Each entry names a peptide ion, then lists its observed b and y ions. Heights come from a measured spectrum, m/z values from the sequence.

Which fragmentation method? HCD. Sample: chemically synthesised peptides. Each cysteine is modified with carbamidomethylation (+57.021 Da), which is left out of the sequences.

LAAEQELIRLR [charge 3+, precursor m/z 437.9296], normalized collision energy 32
175.119 116 y(1)
185.128 121 b(2)
256.166 8 b(3)
279.198 7 y(4)++
288.203 33 y(2)
335.740 46 y(5)++
400.261 21 y(6)++
444.304 14 y(3)
464.290 215 y(7)++
528.812 162 y(8)++
557.388 18 y(4)
564.330 999 y(9)++
569.335 5 b(10)++
599.849 928 y(10)++
642.309 6 b(6)
670.472 23 y(5)
799.515 18 y(6)
927.573 14 y(7)
1024.579 9 b(9)
1056.616 2 y(8)

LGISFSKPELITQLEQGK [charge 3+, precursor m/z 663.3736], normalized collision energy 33
147.113 251 y(1)
171.113 509 b(2)
204.134 323 y(2)
284.197 237 b(3)
332.193 384 y(3)
371.229 130 b(4)
402.217 157 y(7)++
461.235 651 y(4)
480.263 47 b(9)++
518.297 69 b(5)
536.805 55 b(10)++
574.320 563 y(5)
593.348 33 b(11)++
605.329 63 b(6)
628.348 260 y(11)++
643.871 33 b(12)++
692.396 195 y(12)++
702.378 421 y(6)
733.424 97 b(7)
735.912 179 y(13)++
803.426 999 y(7)
809.446 298 y(14)++
852.962 774 y(15)++
909.504 121 y(16)++
916.510 220 y(8)
938.015 476 y(17)++
959.520 178 b(9)
1029.594 95 y(9)
1072.604 301 b(10)
1185.688 58 b(11)
1255.689 706 y(11)
1414.794 37 b(13)
1470.816 33 y(13)

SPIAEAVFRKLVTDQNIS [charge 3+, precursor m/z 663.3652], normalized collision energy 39
106.050 142 y(1)
185.092 999 b(2)
219.134 159 y(2)
298.176 520 b(3)
333.177 20 y(3)
369.213 384 b(4)
486.269 43 b(9)++
498.256 206 b(5)
550.317 48 b(10)++
569.293 214 b(6)
606.859 82 b(11)++
656.393 56 b(12)++
668.361 86 b(7)
706.917 44 b(13)++
764.430 95 b(14)++
828.459 62 b(15)++
845.960 17 y(15)++
885.481 112 b(16)++
971.531 80 b(9)
1099.626 54 b(10)
1212.710 53 b(11)
1311.778 33 b(12)

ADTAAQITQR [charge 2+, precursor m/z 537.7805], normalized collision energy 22
175.119 130 y(1)
187.071 125 b(2)
288.119 297 b(3)
303.178 131 y(2)
358.706 30 y(6)++
359.156 242 b(4)
394.225 36 y(7)++
404.225 526 y(3)
430.193 290 b(5)
444.749 404 y(8)++
502.262 27 y(9)++
517.309 456 y(4)
558.252 170 b(6)
645.368 729 y(5)
671.336 205 b(7)
716.405 999 y(6)
772.384 49 b(8)
787.442 374 y(7)
888.490 156 y(8)
900.442 47 b(9)
1003.517 18 y(9)

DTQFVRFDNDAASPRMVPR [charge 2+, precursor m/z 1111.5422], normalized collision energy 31
175.119 87 y(1)
272.172 416 y(2)
371.240 91 y(3)
492.209 99 b(4)
502.281 131 y(4)
607.309 136 y(11)++
747.378 122 b(6)
755.435 79 y(6)
894.447 186 b(7)
975.960 353 b(17)++
984.541 915 y(9)
1009.474 999 b(8)
1024.486 451 b(18)++
1054.029 939 y(18)++
1123.517 246 b(9)
1213.611 641 y(11)
1238.544 983 b(10)

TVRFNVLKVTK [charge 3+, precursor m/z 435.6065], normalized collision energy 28
147.113 223 y(1)
179.116 12 b(3)++
201.123 91 b(2)
238.166 41 y(4)++
248.160 349 y(2)
294.708 126 y(5)++
309.672 181 b(5)++
344.242 52 y(6)++
347.229 385 y(3)
357.224 80 b(3)
359.206 87 b(6)++
474.797 9 y(8)++
475.324 645 y(4)
479.795 42 b(8)++
504.293 74 b(4)
529.329 192 b(9)++
552.848 376 y(9)++
579.853 108 b(10)++
588.408 555 y(5)
602.382 285 y(10)++
618.336 999 b(5)
687.476 61 y(6)
717.404 658 b(6)
801.519 9 y(7)
830.488 339 b(7)
958.583 56 b(8)
1057.652 9 b(9)

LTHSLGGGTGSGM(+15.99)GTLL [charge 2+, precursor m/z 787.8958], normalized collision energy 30
132.102 85 y(1)
215.139 361 b(2)
245.186 999 y(2)
346.234 36 y(3)
352.198 397 b(3)
403.255 55 y(4)
439.230 440 b(4)
484.743 22 b(11)++
513.254 190 b(12)++
552.314 352 b(5)
586.772 313 b(13)++
607.312 141 y(6)
609.336 235 b(6)
615.283 274 b(14)++
665.806 412 b(15)++
694.344 40 y(7)
722.348 114 b(16)++
723.378 273 b(8)
751.365 38 y(8)
824.426 311 b(9)
881.448 193 b(10)
968.480 288 b(11)
1023.478 51 y(12)
1025.501 313 b(12)
1136.562 30 y(13)
1172.536 249 b(13)
1229.558 130 b(14)
1330.606 198 b(15)

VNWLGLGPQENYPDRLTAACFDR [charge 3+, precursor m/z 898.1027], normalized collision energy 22
175.119 21 y(1)
214.119 125 b(2)
400.198 432 b(3)
513.282 199 b(4)
555.280 9 y(9)++
570.303 82 b(5)
597.245 4 y(4)
661.320 77 y(11)++
668.282 5 y(5)
683.388 189 b(6)
739.319 10 y(6)
740.409 85 b(7)
742.851 22 y(12)++
799.873 39 y(13)++
840.367 17 y(7)
864.394 33 y(14)++
870.429 19 b(15)++
926.971 5 b(16)++
928.423 5 y(15)++
953.451 5 y(8)
965.520 7 b(9)
976.950 396 y(16)++
1005.460 946 y(17)++
1062.002 198 y(18)++
1090.513 999 y(19)++
1094.563 6 b(10)
1109.552 8 y(9)
1147.055 281 y(20)++
1208.606 5 b(11)
1240.095 93 y(21)++
1297.116 4 y(22)++
1371.669 12 b(12)

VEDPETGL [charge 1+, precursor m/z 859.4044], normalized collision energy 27
132.102 6 y(1)
189.123 16 y(2)
229.118 30 b(2)
290.171 122 y(3)
344.145 157 b(3)
419.214 30 y(4)
441.198 64 b(4)
516.266 999 y(5)
570.241 223 b(5)
631.293 278 y(6)
671.288 340 b(6)
728.310 175 b(7)
760.336 11 y(7)

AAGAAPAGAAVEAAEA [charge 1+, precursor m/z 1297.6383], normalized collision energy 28
143.081 6 b(2)
200.103 39 b(3)
219.098 11 y(2)
271.140 132 b(4)
290.135 10 y(3)
342.177 207 b(5)
361.172 14 y(4)
439.230 306 b(6)
490.214 29 y(5)
510.267 252 b(7)
567.289 444 b(8)
589.283 36 y(6)
638.326 719 b(9)
660.320 31 y(7)
709.363 747 b(10)
731.357 17 y(8)
788.378 66 y(9)
808.431 639 b(11)
859.416 14 y(10)
937.474 560 b(12)
956.468 999 y(11)
1008.511 460 b(13)
1027.505 158 y(12)
1079.548 270 b(14)
1155.564 40 y(14)
1208.591 186 b(15)
1226.601 8 y(15)

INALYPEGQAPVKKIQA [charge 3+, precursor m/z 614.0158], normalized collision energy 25
218.114 33 y(2)
228.134 279 b(2)
299.171 410 b(3)
331.198 14 y(3)
392.258 11 y(7)++
412.255 84 b(4)
427.777 5 y(8)++
459.293 15 y(4)
491.806 2 y(9)++
520.317 36 y(10)++
575.319 38 b(5)
584.838 16 y(11)++
587.388 9 y(5)
633.364 999 y(12)++
672.372 1 b(6)
686.456 1 y(6)
714.896 550 y(13)++
755.425 4 b(14)++
771.438 158 y(14)++
783.509 36 y(7)
806.956 245 y(15)++
811.967 4 b(15)++
854.546 12 y(8)
863.978 96 y(16)++
982.604 2 y(9)
1039.626 8 y(10)
1168.668 3 y(11)
1265.721 19 y(12)
1428.785 1 y(13)

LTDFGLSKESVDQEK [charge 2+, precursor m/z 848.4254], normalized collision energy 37
147.113 502 y(1)
215.139 486 b(2)
276.155 999 y(2)
330.166 613 b(3)
404.214 399 y(3)
519.241 729 y(4)
525.259 202 y(9)++
534.256 289 b(5)
610.312 295 y(11)++
618.309 229 y(5)
647.340 95 b(6)
683.846 217 y(12)++
705.341 722 y(6)
741.360 92 y(13)++
791.883 149 y(14)++
834.384 653 y(7)
962.479 760 y(8)
1049.511 831 y(9)
1078.542 284 b(10)
1162.595 161 y(10)
1219.616 460 y(11)
1292.637 193 b(12)
1366.685 157 y(12)

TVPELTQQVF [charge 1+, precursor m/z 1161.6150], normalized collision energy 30
166.086 165 y(1)
201.123 116 b(2)
265.155 106 y(2)
298.176 67 b(3)
393.213 187 y(3)
427.219 120 b(4)
521.272 175 y(4)
540.303 290 b(5)
622.320 84 y(5)
641.350 150 b(6)
735.404 61 y(6)
769.409 113 b(7)
897.468 324 b(8)
961.499 999 y(8)
996.536 110 b(9)